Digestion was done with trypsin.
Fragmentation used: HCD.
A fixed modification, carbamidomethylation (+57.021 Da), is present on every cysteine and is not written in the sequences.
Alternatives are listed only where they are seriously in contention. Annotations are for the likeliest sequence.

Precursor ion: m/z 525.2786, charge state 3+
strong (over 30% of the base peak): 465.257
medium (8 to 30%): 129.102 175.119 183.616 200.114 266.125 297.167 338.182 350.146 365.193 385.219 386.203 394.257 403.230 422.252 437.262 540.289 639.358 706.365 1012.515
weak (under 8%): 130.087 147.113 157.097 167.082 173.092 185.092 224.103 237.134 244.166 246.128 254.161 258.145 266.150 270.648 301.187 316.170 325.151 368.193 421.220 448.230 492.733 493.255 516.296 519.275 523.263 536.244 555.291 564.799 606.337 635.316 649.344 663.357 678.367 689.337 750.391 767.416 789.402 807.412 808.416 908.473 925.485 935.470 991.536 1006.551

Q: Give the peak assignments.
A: 129.102 y(1)-H2O, 130.087 y(1)-NH3, 147.113 y(1), 157.097 internal-PS-CO, 167.082 internal-PS-H2O, 185.092 internal-PS, 200.114 b(1), 237.134 internal-VH, 258.145 y(2)-NH3, 266.125 internal-HQ, 266.150 internal-PPA, 270.648 y(4)^2, 297.167 b(2), 316.170 b(6)-H2O^2, 365.193 internal-QVH, 385.219 y(3)-H2O, 386.203 y(3)-NH3, 403.230 y(3), 437.262 a(4), 448.230 b(4)-NH3, 465.257 b(4), 493.255 internal-QVHQ, 519.275 prec-H2O^3, 523.263 y(4)-NH3, 540.289 y(4), 555.291 y(10)^2, 639.358 y(5), 649.344 b(6), 678.367 a(7), 689.337 b(7)-NH3, 706.365 b(7), 750.391 y(6)-NH3, 767.416 y(6), 789.402 b(8)-H2O, 807.412 b(8), 925.485 y(8), 935.470 b(9), 1012.515 y(9)

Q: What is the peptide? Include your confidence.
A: [Carbamyl]-RPPAPSGTQVHQQK, very strong

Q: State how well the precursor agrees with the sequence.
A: Calculated m/z: 525.2780; error: +1.2 ppm.

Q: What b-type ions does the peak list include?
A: b1, b2, b4, b6, b7, b8 and b9.

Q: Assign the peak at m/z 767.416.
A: mz=767.416; ion=y(6); description=the last 6 residues (QVHQQK), charge 1+

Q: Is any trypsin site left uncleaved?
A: Missed cleavages: none.